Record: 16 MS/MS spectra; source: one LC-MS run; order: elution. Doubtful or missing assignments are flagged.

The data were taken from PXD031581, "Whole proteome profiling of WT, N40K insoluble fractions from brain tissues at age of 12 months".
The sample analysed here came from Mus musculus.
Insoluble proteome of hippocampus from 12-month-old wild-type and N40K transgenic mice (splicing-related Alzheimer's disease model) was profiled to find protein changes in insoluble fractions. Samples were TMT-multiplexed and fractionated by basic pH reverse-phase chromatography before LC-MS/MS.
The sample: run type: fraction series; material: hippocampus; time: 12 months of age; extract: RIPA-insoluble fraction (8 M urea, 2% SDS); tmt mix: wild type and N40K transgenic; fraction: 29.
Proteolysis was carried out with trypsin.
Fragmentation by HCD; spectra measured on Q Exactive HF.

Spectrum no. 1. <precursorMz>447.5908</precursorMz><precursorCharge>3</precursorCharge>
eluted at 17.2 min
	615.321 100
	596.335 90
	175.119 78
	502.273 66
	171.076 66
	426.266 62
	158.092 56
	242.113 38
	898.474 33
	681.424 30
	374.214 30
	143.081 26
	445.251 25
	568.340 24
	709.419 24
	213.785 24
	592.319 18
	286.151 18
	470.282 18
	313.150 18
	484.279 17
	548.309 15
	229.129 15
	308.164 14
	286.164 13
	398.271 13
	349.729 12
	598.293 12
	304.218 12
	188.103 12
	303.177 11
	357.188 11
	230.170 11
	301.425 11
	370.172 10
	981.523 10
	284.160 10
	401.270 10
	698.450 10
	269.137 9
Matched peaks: 175.119: y1+ +R, 303.177: y3+ +GA, 374.214: y4+ +A, 445.251: y5+ +A, 502.273: y6+ +G, 615.321: y7+ +P(+15.99), 308.164: y7++, 898.474: y10+ +P(+15.99)GL, 484.279: b8++, 548.309: b10++ +AG, 158.092: y1-NH3+, 229.129: y2-NH3+, 286.151: y3-NH3+, 357.188: y4-NH3+, 598.293: y7-NH3+, 426.266: b2-NH3+, 596.335: b4-NH3+, 709.419: b5-NH3+, 143.081: AA internal, 171.076: P(+15.99)G internal, 242.113: P(+15.99)GA internal, 284.160: P(+15.99)GL internal, 313.150: P(+15.99)GAA internal, 370.172: P(+15.99)GAAG internal, 230.170: whole tag
Putative peptide: (+229.16)-GRP(+15.99)GLP(+15.99)GAAGAR (confidence 75%); or something else (confidence 25%)

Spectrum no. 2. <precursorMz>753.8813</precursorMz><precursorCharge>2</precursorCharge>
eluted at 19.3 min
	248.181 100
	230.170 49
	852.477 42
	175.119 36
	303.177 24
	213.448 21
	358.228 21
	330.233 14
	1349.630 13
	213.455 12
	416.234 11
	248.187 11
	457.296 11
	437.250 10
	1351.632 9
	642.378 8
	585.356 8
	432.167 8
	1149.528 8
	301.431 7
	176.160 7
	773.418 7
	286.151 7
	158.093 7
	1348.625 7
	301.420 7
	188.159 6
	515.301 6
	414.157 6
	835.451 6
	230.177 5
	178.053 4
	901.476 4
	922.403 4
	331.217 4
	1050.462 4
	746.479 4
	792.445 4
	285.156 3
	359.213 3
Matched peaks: 175.119: y1+ +R, 303.177: y2+ +Q, 922.403: y8+, 1050.462: y9+ +Q, 1149.528: y10+ +V, 358.228: b1+ +(+229.16)-Q, 457.296: b2+ +V, 585.356: b3+ +Q, 642.378: b4+ +G, 773.418: b5+ +M, 901.476: b6+ +Q, 158.093: y1-NH3+, 286.151: y2-NH3+, 330.233: a1+, 285.156: VQG internal, 230.170: whole tag
Putative peptide: (+229.16)-QVQGMQSSQ(+0.98)QR (confidence 95%)
Calculated mass: 1505.7459 Da | Order not fixed by the main ion series: S7-Q9

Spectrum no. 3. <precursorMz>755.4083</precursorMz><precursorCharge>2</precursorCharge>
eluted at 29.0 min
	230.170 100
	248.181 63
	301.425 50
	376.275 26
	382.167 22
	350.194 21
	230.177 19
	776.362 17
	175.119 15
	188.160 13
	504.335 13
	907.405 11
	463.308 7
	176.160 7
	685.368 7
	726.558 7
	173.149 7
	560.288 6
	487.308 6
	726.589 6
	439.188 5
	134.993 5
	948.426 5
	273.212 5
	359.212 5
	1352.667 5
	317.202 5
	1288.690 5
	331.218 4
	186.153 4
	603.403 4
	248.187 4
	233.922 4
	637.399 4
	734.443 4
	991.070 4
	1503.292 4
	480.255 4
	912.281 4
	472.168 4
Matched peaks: 376.275: y1+ +K(+229.16), 504.335: y2+ +Q, 603.403: y3+ +V, 734.443: y4+ +M, 317.202: b1+ +(+229.16)-S, 560.288: b3+ +QN(+0.98), 776.362: b5+ +TD, 907.405: b6+ +M, 487.308: y2-NH3+, 359.212: y4-NH3++, 230.170: whole tag
Putative peptide: (+229.16)-SQN(+0.98)TDMVQK(+229.16) (confidence 65%); or (+229.16)-SQ(+0.98)NTDMVQK(+229.16) (confidence 35%)
Localization is not certain.

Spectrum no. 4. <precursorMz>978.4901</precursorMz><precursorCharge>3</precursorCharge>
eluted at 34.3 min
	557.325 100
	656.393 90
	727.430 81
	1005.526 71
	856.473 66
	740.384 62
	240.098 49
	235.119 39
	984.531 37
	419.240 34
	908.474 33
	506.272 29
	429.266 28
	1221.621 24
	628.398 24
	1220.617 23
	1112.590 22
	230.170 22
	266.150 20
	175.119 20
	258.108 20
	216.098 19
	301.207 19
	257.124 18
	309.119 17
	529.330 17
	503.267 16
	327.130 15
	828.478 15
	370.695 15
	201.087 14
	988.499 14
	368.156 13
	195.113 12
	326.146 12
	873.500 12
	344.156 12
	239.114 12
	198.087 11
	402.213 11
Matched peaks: 175.119: y1+ +R, 419.240: y3+ +PF, 506.272: y4+ +S, 740.384: y6+ +PH, 370.695: y6++, 908.474: y8+ +PA, 1005.526: y9+ +P, 503.267: y9++, 1220.617: y12+ +GGT, 301.207: b1+ +(+229.16)-A, 429.266: b2+ +Q, 557.325: b3+ +Q, 656.393: b4+ +V, 727.430: b5+ +A, 856.473: b6+ +E, 984.531: b7+ +Q, 1112.590: b8+ +Q, 402.213: y3-NH3+, 988.499: y9-NH3+, 529.330: a3+, 628.398: a4+, 828.478: a6+, 195.113: PP internal, 198.087: QS-H2O internal, 201.087: AE internal, 216.098: QS internal, 235.119: PH internal, 240.098: EQ-H2O internal, 257.124: QQ internal, 258.108: EQ internal, 266.150: PPA internal, 326.146: QQS-H2O internal, 344.156: QQS internal, 230.170: whole tag, 1221.621: y12+ isotope
Putative peptide: (+229.16)-AQQVAEQQSQQEQGGTPPAPHSPFR via the M+1 peak (confidence 95%)
Calculated mass: 2931.4426 Da | Order not fixed by the main ion series: S9-Q13, G14-T16, P18-A19, P20-H21, P23-F24

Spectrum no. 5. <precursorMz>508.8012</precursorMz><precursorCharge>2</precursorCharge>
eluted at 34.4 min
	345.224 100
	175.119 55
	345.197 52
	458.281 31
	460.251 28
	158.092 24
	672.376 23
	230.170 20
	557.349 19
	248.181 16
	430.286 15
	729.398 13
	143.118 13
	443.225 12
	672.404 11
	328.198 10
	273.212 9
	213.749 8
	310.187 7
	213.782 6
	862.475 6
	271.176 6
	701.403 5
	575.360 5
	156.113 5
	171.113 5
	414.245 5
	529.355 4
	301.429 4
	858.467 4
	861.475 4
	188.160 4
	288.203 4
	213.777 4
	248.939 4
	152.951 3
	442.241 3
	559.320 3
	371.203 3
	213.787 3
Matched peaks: 175.119: y1+ +R, 288.203: y2+ +L, 345.224: y3+ +G, 672.404: y6+ +TLP(+15.99), 345.197: b1+ +(+229.16)-D, 672.376: b4+ +TLP(+15.99), 729.398: b5+ +G, 158.092: y1-NH3+, 271.176: y2-NH3+, 328.198: y3-NH3+, 701.403: a5+, 143.118: GL-CO internal, 171.113: GL internal, 230.170: whole tag
Putative peptide: (+229.16)-DTLP(+15.99)GLR (confidence 70%); or something else (confidence 30%)

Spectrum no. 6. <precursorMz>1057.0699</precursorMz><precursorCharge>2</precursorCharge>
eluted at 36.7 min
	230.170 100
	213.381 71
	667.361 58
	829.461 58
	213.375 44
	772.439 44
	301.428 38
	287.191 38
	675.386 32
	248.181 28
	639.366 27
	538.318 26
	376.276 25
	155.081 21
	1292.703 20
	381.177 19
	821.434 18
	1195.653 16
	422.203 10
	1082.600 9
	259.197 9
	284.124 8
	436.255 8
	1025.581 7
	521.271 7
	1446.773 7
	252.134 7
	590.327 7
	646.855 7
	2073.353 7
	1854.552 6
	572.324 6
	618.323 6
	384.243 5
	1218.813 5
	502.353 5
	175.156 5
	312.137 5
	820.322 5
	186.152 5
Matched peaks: 376.276: y1+ +K(+229.16), 675.386: y4+ +P(+15.99)GE, 772.439: y5+ +P, 829.461: y6+ +G, 1025.581: y8+ +PV, 1082.600: y9+ +G, 1195.653: y10+ +P(+15.99), 1292.703: y11+ +P, 646.855: y11++, 1446.773: y13+ +PG, 287.191: b1+ +(+229.16)-G, 384.243: b2+ +P, 538.318: b4+ +PG, 667.361: b5+ +E, 821.434: b7+ +PG, 259.197: a1+, 639.366: a5+, 155.081: PG internal, 252.134: PPG internal, 284.124: PGE internal, 381.177: PPGE internal, 422.203: PGPP(+15.99)G internal, 521.271: PP(+15.99)GPVG internal, 230.170: whole tag
Putative peptide: (+229.16)-GPPGEPGPP(+15.99)GPVGPP(+15.99)GEK(+229.16) (confidence 75%); or something else (confidence 25%)

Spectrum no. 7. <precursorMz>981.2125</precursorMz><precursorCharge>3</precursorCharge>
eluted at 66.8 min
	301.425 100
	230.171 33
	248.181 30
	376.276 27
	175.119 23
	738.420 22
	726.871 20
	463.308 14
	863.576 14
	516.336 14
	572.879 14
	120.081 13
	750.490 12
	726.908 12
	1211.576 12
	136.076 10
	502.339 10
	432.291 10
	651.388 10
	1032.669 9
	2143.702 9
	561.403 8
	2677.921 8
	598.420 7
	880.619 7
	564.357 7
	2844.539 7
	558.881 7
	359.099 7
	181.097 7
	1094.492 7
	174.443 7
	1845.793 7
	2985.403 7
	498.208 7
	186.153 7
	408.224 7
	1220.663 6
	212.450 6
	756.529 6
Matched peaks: 376.276: y1+ +K(+229.16), 463.308: y2+ +S, 564.357: y3+ +T, 651.388: y4+ +S, 738.420: y5+ +S, 750.490: b2+ +(+229.16)-K(+229.16)Y, 863.576: b3+ +L, 432.291: b3++, 516.336: b5++ +PA, 572.879: b6++ +I, 136.076: imm(Y), 230.171: whole tag
Putative peptide: (+229.16)-K(+229.16)YLPAITSTPTVNENDSSTSK(+229.16) via the M+1 peak (confidence 70%); or (+229.16)-K(+229.16)YLPAITSTPTVN(+0.98)ENDSSTSK(+229.16) (confidence 10%); or (+229.16)-K(+229.16)YLPAITSTPTVNEN(+0.98)DSSTSK(+229.16) (confidence 10%)
Deamidation and a 13C precursor both add about 1 Da.

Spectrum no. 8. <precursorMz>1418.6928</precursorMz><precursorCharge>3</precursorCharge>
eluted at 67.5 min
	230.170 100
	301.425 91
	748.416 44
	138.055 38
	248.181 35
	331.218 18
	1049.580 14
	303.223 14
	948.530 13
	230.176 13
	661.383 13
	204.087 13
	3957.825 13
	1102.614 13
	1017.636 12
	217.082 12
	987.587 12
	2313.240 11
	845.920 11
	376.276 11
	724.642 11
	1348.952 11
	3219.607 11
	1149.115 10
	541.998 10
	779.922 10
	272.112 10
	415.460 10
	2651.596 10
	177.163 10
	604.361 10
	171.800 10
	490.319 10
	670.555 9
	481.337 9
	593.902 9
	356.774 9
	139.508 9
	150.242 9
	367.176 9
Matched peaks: 376.276: y1+ +K(+229.16), 490.319: y2+ +N, 604.361: y3+ +N, 661.383: y4+ +G, 748.416: y5+ +S, 948.530: y7+ +SI, 1049.580: y8+ +T, 331.218: b1+ +(+229.16)-T, 987.587: b5+, 1102.614: b6+ +D, 303.223: a1+, 230.170: whole tag
Putative peptide: (+229.16)-TPSK(+229.16)DDSLEEGTQDFSEGQSSSEATMTSISGNNK(+229.16) via the M+2 peak (confidence 85%); or something else (confidence 15%)
Calculated mass: 4251.0217 Da | Order not fixed by the main ion series: P2-D5, S7-M26, S28-I29

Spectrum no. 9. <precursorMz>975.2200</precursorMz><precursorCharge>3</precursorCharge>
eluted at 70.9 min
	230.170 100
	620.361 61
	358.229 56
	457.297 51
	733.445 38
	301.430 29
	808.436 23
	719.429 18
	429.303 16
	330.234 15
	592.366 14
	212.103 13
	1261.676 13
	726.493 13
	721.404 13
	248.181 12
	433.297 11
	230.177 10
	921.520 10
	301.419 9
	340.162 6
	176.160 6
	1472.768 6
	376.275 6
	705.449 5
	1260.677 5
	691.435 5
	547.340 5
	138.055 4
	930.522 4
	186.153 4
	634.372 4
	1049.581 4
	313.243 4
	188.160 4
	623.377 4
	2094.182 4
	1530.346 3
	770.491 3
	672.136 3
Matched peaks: 376.275: y1+ +K(+229.16), 433.297: y2+ +G, 547.340: y3+ +N, 634.372: y4+ +S, 721.404: y5+ +S, 808.436: y6+ +S, 921.520: y7+ +I, 1049.581: y8+ +Q, 1260.677: y10+ +PN, 358.229: b1+ +(+229.16)-Q, 457.297: b2+ +V, 620.361: b3+ +Y, 733.445: b4+ +I, 330.234: a1+, 429.303: a2+, 592.366: a3+, 705.449: a4+, 212.103: PN internal, 340.162: PNQ internal, 719.429: PTYK(+229.16) internal, 930.522: PTYK(+229.16)PN internal, 230.170: whole tag, 1261.676: y10+ isotope
Putative peptide: (+229.16)-QVYIPTYK(+229.16)PNPNQISSSNGK(+229.16) via the M+1 peak (confidence 80%); or (+229.16)-QVYIPTYK(+229.16)PN(+0.98)PNQISSSNGK(+229.16) (confidence 10%); or (+229.16)-QVYIPTYK(+229.16)PNPN(+0.98)QISSSNGK(+229.16) (confidence 5%)
Deamidation and a 13C precursor both add about 1 Da.

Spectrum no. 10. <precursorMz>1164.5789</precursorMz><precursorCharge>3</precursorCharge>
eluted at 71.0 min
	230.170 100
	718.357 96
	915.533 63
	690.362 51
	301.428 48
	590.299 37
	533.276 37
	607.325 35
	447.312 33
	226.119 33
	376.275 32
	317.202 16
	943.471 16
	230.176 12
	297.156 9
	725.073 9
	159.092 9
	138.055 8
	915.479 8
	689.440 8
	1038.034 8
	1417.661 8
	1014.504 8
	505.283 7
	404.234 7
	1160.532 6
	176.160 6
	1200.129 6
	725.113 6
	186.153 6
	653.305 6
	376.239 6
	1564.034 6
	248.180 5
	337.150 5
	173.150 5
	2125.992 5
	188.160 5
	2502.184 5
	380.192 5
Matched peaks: 376.275: y1+ +K(+229.16), 447.312: y2+ +A, 689.440: y4+ +LE, 915.533: y6+ +PE, 1038.034: y18++, 317.202: b1+ +(+229.16)-S, 404.234: b2+ +S, 533.276: b3+ +E, 590.299: b4+ +G, 718.357: b5+ +Q, 943.471: b7+ +PQ, 1014.504: b8+ +A, 376.239: a2+, 505.283: a3+, 690.362: a5+, 226.119: QP internal, 297.156: PQA internal, 159.092: imm(W), 230.170: whole tag
Putative peptide: (+229.16)-SSEGQPQATWDTGASSSGPFPRDPELEAK(+229.16) via the M+1 peak (confidence 90%)
Calculated mass: 3489.7054 Da | Order not fixed by the main ion series: P6-Q7, T9-D11, T12-D23, P24-E25, L26-E27

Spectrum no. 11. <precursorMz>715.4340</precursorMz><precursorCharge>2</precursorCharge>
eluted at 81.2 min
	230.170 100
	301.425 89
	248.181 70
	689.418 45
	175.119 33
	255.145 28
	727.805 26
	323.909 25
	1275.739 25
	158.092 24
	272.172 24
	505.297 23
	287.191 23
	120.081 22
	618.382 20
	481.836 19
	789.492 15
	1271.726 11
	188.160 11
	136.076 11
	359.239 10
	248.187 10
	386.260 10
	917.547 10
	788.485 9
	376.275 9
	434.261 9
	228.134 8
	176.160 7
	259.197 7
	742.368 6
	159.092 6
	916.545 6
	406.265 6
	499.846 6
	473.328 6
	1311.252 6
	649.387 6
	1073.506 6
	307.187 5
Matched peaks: 175.119: y1+ +R, 272.172: y2+ +P, 287.191: b1+ +(+229.16)-G, 434.261: b2+ +F, 505.297: b3+ +A, 618.382: b4+ +L, 689.418: b5+ +A, 788.485: b6+ +V, 916.545: b7+ +Q, 158.092: y1-NH3+, 255.145: y2-NH3+, 259.197: a1+, 406.265: a2+, 120.081: imm(F), 230.170: whole tag, 789.492: b6+ isotope, 917.547: b7+ isotope
Putative peptide: (+229.16)-GFALAVQQLPR via the M+1 peak (confidence 99%)
Calculated mass: 1427.8452 Da | Order not fixed by the main ion series: Q8-L9

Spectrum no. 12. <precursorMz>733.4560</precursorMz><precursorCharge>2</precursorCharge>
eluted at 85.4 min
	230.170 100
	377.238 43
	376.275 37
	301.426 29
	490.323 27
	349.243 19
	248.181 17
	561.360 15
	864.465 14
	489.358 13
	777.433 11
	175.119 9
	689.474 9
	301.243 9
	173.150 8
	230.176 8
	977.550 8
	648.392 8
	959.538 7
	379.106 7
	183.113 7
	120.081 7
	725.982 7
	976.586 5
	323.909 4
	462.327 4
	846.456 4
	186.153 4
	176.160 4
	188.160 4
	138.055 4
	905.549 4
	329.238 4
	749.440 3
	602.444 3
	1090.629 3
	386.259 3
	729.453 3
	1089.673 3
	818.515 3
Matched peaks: 376.275: y1+ +K(+229.16), 489.358: y2+ +I, 602.444: y3+ +L, 689.474: y4+ +S, 818.515: y5+ +E, 905.549: y6+ +S, 976.586: y7+ +A, 1089.673: y8+ +L, 377.238: b1+ +(+229.16)-F, 490.323: b2+ +L, 561.360: b3+ +A, 648.392: b4+ +S, 777.433: b5+ +E, 864.465: b6+ +S, 977.550: b7+ +L, 1090.629: b8+ +I, 846.456: b6-H2O+, 959.538: b7-H2O+, 349.243: a1+, 462.327: a2+, 749.440: a5+, 120.081: imm(F), 230.170: whole tag
Putative peptide: (+229.16)-FLASESLIK(+229.16) (confidence 99%)
Calculated mass: 1464.8958 Da | Order not fixed by the main ion series: none

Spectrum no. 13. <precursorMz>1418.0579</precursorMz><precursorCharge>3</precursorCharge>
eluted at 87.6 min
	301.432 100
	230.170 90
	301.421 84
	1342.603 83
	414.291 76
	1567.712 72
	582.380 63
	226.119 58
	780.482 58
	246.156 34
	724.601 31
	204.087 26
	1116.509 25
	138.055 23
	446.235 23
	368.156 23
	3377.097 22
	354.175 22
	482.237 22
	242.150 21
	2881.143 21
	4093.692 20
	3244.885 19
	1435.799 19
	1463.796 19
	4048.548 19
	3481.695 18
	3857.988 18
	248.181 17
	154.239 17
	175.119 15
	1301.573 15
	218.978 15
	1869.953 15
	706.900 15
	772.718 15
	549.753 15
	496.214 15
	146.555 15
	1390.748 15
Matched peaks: 175.119: y1+ +R, 246.156: y2+ +A, 446.235: y4+ +AE, 1116.509: y10+, 1342.603: y12+ +PE, 1567.712: y14+ +PQ, 414.291: b2+ +(+229.16)-IA, 582.380: b4+ +PA, 780.482: b6+ +PT, 1463.796: b13+, 549.753: y10-H2O++, 1435.799: a13+, 354.175: PQQ internal, 482.237: PQQQ internal, 230.170: whole tag
Putative peptide: (+229.16)-IAPAPTPTDAEGLPQQQQLQQLEPQPEC(+57.02)QGPVEAEAR via the M+1 peak (confidence 80%); or something else (confidence 20%)

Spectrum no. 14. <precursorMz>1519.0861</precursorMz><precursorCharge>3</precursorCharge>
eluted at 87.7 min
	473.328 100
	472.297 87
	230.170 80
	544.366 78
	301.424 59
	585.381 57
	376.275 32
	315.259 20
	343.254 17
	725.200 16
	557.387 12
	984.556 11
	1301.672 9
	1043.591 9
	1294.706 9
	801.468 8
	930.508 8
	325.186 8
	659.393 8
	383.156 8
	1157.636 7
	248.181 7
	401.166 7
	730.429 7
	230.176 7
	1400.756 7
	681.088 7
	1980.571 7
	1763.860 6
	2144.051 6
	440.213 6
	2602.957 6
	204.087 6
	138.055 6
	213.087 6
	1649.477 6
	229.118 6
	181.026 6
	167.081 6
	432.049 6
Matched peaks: 376.275: y1+ +K(+229.16), 473.328: y2+ +P, 544.366: y3+ +A, 659.393: y4+ +D, 730.429: y5+ +A, 801.468: y6+ +A, 930.508: y7+ +E, 1043.591: y8+ +I, 1157.636: y9+ +N, 1294.706: y10+ +H, 343.254: b1+ +(+229.16)-I, 472.297: b2+ +E, 585.381: b3+ +L, 984.556: b7+, 1301.672: b10+ +STE, 1400.756: b11+ +V, 1763.860: y15-NH3+, 315.259: a1+, 557.387: a3+, 229.118: EV internal, 325.186: LPN internal, 401.166: PSSE internal, 440.213: PVQN(+0.98) internal, 230.170: whole tag
Putative peptide: (+229.16)-IELPNSTSTEVEMTPSSEASEPVQN(+0.98)GNLSHNIEAADAPK(+229.16) via the M+2 peak (confidence 50%); or (+229.16)-IELPNSTSTEVEMTPSSEASEPVQNGNLSHNIEAADAPK(+229.16) via the M+3 peak (confidence 20%); or (+229.16)-IELPNSTSTEVEMTPSSEASEPVQNGN(+0.98)LSHNIEAADAPK(+229.16) via the M+2 peak (confidence 15%); or something else (confidence 15%)
Deamidation and a 13C precursor both add about 1 Da.

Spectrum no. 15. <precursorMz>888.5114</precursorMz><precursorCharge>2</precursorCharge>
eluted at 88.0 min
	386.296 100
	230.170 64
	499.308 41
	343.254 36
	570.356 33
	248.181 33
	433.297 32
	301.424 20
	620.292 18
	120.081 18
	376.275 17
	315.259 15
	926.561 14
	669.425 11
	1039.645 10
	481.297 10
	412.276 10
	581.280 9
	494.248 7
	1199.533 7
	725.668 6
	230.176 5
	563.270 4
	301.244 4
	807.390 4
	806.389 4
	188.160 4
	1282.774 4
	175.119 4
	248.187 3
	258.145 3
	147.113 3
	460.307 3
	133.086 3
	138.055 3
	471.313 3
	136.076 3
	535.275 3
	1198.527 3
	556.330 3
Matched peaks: 376.275: y1+ +K(+229.16), 433.297: y2+ +G, 570.356: y3+ +H, 669.425: y4+ +V, 926.561: y7+ +GTV, 1039.645: y8+ +L, 1282.774: y11+ +SGV, 343.254: b1+ +(+229.16)-L, 494.248: b2+ +C(+47.98), 581.280: b3+ +S, 563.270: b3-H2O+, 620.292: b4-H2O+, 315.259: a1+, 258.145: GTV internal, 230.170: whole tag
Putative peptide: (+229.16)-LC(+47.98)SGVLGTVVHGK(+229.16) (confidence 90%)
Calculated mass: 1775.0017 Da | Order not fixed by the main ion series: G4-V5, G7-V9

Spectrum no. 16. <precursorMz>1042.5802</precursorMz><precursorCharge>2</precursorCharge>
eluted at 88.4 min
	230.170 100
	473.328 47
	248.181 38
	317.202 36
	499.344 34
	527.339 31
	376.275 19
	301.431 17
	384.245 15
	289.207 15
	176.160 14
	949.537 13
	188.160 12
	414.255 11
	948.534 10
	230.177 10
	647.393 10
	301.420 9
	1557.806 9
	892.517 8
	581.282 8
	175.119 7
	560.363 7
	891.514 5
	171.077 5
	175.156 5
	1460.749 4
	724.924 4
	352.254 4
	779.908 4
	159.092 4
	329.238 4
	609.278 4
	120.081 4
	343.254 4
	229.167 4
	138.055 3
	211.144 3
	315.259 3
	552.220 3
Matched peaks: 376.275: y1+ +K(+229.16), 473.328: y2+ +P, 560.363: y3+ +S, 647.393: y4+ +S, 891.514: y6+ +PF, 948.534: y7+ +G, 317.202: b1+ +(+229.16)-S, 414.255: b2+ +P, 527.339: b3+ +L, 949.537: b8+, 289.207: a1+, 499.344: a3+, 211.144: PL internal, 609.278: PPGGNW internal, 120.081: imm(F), 159.092: imm(W), 230.170: whole tag, 892.517: y6+ isotope
Putative peptide: (+229.16)-SPLPPGGNWGPFSSPK(+229.16) via the M+1 peak (confidence 98%)
Calculated mass: 2082.1304 Da | Order not fixed by the main ion series: P4-N8, P11-F12